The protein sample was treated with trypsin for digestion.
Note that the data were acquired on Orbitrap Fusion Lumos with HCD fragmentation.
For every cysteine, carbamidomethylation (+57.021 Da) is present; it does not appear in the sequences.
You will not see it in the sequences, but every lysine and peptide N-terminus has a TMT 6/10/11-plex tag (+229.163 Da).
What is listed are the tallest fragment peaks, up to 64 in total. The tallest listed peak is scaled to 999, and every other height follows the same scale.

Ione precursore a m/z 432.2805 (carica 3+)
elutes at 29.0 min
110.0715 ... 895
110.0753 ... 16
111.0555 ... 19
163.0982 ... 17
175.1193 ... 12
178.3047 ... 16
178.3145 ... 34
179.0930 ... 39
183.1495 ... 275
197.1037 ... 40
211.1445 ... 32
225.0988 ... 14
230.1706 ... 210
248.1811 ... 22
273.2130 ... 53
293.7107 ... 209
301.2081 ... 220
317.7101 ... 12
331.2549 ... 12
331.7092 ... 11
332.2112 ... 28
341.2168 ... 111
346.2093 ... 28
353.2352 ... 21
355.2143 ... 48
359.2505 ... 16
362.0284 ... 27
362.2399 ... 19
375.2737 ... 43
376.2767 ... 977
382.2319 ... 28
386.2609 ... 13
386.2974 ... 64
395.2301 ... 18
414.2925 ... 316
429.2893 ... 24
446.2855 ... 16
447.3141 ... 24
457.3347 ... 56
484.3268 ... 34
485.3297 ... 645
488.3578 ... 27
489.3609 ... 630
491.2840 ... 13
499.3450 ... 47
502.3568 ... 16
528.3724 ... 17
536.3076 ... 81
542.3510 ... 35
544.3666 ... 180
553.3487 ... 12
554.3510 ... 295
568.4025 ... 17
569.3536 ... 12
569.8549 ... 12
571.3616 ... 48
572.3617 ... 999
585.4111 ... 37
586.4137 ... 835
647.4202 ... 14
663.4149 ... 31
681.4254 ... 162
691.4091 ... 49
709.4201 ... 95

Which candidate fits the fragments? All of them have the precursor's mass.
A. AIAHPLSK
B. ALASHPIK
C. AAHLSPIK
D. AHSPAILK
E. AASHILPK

It is B, ALASHPIK. Matching b and y ions: 4 for A, 11 for B, 7 for C, 4 for D and 6 for E.

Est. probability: 0.99
Fragment assignments:
- 110.0715: imm H
- 183.1495: internal-PI-CO
- 197.1037: internal-SH-CO
- 211.1445: internal-PI
- 225.0988: internal-SH
- 230.1706: tag ion
- 273.2130: a(1)
- 293.7107: y(3)++
- 301.2081: b(1)
- 332.2112: y(7)+++
- 346.2093: b(5)-H2O++
- 355.2143: b(5)++
- 359.2505: y(1)-NH3
- 362.2399: y(4)++
- 376.2767: y(1)
- 386.2974: a(2)
- 414.2925: b(2)
- 457.3347: a(3)
- 485.3297: b(3)
- 489.3609: y(2)
- 544.3666: a(4)
- 554.3510: b(4)-H2O
- 568.4025: y(3)-H2O
- 572.3617: b(4)
- 586.4137: y(3)
- 681.4254: a(5)
- 691.4091: b(5)-H2O
- 709.4201: b(5)